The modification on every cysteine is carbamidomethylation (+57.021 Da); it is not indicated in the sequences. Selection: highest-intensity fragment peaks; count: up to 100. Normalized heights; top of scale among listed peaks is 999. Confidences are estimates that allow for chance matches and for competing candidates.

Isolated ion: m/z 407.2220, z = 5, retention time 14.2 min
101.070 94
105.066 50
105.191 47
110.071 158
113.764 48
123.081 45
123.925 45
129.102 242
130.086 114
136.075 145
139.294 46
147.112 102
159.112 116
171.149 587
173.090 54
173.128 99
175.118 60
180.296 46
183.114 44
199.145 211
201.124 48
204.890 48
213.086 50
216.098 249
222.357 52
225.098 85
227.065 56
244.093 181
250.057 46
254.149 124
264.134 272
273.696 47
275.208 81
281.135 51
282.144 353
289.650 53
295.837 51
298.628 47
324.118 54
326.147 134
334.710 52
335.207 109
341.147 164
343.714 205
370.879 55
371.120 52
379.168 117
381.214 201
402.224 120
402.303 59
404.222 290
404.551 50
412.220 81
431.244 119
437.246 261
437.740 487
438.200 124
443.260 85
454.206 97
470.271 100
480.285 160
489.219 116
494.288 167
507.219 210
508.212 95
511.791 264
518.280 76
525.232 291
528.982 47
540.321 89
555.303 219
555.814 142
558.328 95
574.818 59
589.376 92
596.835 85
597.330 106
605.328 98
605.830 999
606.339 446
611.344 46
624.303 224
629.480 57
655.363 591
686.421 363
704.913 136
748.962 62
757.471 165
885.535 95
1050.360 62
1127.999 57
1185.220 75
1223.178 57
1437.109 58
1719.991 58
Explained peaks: 147.112: y1, 275.208: y2, 589.376: y5, 686.421: y6, 343.714: y6++, 757.471: y7, 443.260: y8++, 511.791: y9++, 555.303: y10++, 605.830: y11++, 404.222: y11+++, 655.363: y12++, 437.246: y12+++, 470.271: y13+++, 244.093: b2, 341.147: b3, 438.200: b4, 525.232: b5, 624.303: b6, 129.102: y1-H2O, 130.086: y1-NH3, 334.710: y6-H2O++, 596.835: y11-H2O++, 227.065: b2-NH3, 324.118: b3-NH3, 507.219: b5-H2O, 508.212: b5-NH3, 101.070: a1, 216.098: a2, 171.149: int. VV-CO, 173.128: int. VT-CO, 183.114: int. VT-H2O, 199.145: int. VV, 201.124: int. VT, 213.086: int. DP, 225.098: int. SH, 264.134: int. PPS-H2O, 282.144: int. PPS, 326.147: int. TSH, 381.214: int. PPSV, 412.220: int. PGEK, 454.206: int. TSHQ, 480.285: int. PPSVV, 110.071: imm(H)
Best hit: QDPPSVVVTSHQAPGEKKK
Estimated probability: 99%
Modified residues: none
Elemental formula: C88H146N26O29
Precursor mass error: -0.6 ppm
Explained intensity: 65%
Neutral mass: 2031.074 Da
Order not shown by the fragments: Q1-D2, G15-K17

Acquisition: The analysed material came from Homo sapiens. Enzymatic digestion was performed using trypsin. Note that fragmentation was by HCD.